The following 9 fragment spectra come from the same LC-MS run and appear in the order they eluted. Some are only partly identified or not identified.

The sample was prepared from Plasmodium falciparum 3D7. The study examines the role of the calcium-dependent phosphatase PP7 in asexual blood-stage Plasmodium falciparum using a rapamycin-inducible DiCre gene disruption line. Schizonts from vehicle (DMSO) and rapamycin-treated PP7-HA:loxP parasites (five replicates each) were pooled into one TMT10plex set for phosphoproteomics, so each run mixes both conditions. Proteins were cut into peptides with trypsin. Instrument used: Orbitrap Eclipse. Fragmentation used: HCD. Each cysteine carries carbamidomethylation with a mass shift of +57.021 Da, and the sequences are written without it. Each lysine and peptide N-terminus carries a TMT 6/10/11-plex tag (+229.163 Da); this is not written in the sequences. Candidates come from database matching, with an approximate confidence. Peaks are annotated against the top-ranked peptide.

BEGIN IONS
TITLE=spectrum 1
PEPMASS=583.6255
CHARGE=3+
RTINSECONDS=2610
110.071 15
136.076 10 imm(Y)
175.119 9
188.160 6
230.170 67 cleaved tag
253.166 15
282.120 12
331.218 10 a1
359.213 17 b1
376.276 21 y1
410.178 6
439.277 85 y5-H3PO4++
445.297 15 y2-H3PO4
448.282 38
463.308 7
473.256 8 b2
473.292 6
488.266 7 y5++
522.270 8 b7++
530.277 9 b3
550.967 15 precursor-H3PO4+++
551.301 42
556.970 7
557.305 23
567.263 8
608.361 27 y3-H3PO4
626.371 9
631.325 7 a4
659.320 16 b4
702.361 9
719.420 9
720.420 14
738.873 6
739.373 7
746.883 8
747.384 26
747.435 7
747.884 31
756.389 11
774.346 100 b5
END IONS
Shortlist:
- ENGEDIRYS(ph)K (high, 98%)
Chemical formula: C66[13C]8H120N17[15N]2O27P

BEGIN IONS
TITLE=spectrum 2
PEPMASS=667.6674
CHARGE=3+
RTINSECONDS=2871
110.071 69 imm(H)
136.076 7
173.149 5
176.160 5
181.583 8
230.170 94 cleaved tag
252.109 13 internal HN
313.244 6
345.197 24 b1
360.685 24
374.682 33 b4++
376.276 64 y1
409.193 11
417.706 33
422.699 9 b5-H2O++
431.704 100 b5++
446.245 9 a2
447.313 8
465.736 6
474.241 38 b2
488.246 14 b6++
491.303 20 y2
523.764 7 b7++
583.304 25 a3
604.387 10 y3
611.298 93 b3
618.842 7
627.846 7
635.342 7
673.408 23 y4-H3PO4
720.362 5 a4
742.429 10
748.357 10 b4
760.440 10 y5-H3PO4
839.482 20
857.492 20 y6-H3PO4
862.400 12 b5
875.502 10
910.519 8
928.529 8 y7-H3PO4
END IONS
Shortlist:
- DEHHNIAPSS(ph)LDK (fairly high, 85%)
- DEHHNIAPS(ph)SLDK (very low, 15%)
Too few site-determining ions to place the modification firmly.
Chemical formula: C77[13C]8H136N21[15N]2O30P

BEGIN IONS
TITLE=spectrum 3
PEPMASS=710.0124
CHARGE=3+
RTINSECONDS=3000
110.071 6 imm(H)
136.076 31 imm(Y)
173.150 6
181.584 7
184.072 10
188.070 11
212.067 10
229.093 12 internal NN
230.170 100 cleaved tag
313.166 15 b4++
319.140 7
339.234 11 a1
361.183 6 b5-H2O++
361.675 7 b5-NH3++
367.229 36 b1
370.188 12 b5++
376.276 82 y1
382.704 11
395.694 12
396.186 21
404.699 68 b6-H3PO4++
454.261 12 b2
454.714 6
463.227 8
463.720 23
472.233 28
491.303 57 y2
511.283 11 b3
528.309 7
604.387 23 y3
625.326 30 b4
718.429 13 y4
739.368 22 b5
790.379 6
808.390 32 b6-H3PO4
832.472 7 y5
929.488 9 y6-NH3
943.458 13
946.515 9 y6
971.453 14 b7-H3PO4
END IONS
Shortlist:
- HSGNNS(ph)YINNNLDK (high, 99%)
Chemical formula: C81[13C]8H141N24[15N]2O32P

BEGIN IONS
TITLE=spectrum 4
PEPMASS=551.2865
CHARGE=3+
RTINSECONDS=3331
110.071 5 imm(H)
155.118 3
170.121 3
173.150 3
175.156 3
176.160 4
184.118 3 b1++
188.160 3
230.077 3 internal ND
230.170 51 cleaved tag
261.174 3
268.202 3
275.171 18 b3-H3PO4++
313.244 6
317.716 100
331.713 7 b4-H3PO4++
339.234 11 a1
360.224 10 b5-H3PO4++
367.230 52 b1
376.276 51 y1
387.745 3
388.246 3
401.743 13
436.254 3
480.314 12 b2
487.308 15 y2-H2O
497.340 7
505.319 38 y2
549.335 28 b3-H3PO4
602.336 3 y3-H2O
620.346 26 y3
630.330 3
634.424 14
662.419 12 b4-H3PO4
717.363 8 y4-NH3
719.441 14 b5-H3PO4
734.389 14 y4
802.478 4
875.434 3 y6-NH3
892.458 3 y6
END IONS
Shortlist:
- HLS(ph)LGTNDEK (high, 99%)
Chemical formula: C62[13C]8H117N16[15N]2O25P

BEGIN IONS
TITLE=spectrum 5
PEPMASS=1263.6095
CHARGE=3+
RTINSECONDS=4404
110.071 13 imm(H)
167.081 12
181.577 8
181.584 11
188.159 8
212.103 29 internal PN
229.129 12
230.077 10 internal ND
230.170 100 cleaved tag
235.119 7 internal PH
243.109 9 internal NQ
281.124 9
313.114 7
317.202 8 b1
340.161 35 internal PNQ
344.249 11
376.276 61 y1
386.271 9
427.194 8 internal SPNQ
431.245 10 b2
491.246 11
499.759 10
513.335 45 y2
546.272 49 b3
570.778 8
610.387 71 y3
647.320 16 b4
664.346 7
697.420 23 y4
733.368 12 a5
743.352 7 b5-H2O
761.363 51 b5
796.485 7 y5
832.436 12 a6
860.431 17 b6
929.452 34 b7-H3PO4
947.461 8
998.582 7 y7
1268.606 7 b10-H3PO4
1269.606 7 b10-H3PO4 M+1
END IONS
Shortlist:
- SNDTNVS(ph)PNQINDTNVSPNQINDTTVSPHK (medium, 65%)
- SNDTNVSPNQINDTNVS(ph)PNQINDTTVSPHK (very low, 20%)
Too few site-determining ions to place the modification firmly.

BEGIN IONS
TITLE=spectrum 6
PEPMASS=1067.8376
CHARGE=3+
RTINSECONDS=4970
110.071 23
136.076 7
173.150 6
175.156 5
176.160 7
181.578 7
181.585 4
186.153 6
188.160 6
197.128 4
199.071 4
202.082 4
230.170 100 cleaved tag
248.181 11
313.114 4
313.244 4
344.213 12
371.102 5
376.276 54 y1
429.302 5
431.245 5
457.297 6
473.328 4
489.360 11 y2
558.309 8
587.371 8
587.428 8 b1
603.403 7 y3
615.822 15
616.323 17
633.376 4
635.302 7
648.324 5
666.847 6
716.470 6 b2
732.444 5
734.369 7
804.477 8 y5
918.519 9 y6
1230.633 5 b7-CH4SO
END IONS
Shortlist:
- KESM(ox)NDDT(ph)ANS(ph)EITLNSNNIK (very low, 20%)
- KES(ph)M(ox)NDDTANS(ph)EITLNSNNIK (very low, 15%)
- KESM(ox)NDDTANS(ph)EIT(ph)LNSNNIK (very low, 15%)
- KESM(ox)NDDT(ph)ANSEIT(ph)LNSNNIK (very low, 15%)
Too few site-determining ions to place the modification firmly.

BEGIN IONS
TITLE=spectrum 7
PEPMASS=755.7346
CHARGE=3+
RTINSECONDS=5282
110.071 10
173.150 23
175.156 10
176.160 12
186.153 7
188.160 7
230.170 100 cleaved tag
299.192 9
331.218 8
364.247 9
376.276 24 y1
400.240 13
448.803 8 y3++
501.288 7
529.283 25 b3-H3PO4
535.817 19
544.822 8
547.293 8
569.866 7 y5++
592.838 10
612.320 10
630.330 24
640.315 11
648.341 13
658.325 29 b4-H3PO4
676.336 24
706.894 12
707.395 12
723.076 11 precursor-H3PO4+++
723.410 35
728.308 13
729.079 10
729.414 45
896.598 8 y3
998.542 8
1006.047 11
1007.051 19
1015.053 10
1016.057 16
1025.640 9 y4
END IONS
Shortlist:
- SET(ph)EIEEIEYKK (low, 50%)
- S(ph)ETEIEEIEYKK (low, 45%)
Too few site-determining ions to place the modification firmly.

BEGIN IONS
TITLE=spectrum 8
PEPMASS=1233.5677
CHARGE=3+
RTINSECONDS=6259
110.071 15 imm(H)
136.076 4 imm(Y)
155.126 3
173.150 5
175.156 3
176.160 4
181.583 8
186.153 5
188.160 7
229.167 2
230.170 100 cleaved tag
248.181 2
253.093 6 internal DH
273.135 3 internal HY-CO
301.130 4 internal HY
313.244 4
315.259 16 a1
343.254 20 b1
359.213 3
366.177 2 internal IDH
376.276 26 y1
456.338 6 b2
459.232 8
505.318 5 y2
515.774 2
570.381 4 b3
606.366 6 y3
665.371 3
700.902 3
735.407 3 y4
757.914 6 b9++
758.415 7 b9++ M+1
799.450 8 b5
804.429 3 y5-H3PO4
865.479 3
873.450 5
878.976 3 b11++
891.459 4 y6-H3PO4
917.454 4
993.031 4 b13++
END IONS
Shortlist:
- ILNNDQKDDLEIDHYEDT(ph)SS(ph)ETEK (low, 40%)
- ILNNDQKDDLEIDHY(ph)EDTSS(ph)ETEK (very low, 30%)
- ILNNDQKDDLEIDHYEDT(ph)S(ph)SETEK (very low, 10%)
- ILNNDQKDDLEIDHY(ph)EDTS(ph)SETEK (very low, 10%)
Too few site-determining ions to place the modification firmly.

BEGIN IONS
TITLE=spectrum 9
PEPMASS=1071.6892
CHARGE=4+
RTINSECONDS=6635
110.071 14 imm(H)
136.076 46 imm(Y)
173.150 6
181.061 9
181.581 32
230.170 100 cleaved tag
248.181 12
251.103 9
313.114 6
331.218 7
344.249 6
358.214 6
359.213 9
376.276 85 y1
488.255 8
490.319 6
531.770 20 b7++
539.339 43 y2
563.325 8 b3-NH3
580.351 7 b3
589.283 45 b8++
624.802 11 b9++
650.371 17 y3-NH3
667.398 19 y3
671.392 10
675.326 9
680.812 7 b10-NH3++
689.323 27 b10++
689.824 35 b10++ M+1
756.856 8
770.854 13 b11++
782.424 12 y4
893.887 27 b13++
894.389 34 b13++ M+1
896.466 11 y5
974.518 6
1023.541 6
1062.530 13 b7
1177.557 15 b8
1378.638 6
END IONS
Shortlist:
- RGHYFGDDAEYMDYM(ox)DNES(ph)IDYNNM(ox)NDQYK (medium, 65%)
- RGHYFGDDAEYMDY(ph)M(ox)DNESIDYNNM(ox)NDQYK (very low, 15%)
- RGHYFGDDAEYMDYM(ox)DNESIDY(ph)NNM(ox)NDQYK (very low, 10%)
Too few site-determining ions to place the modification firmly.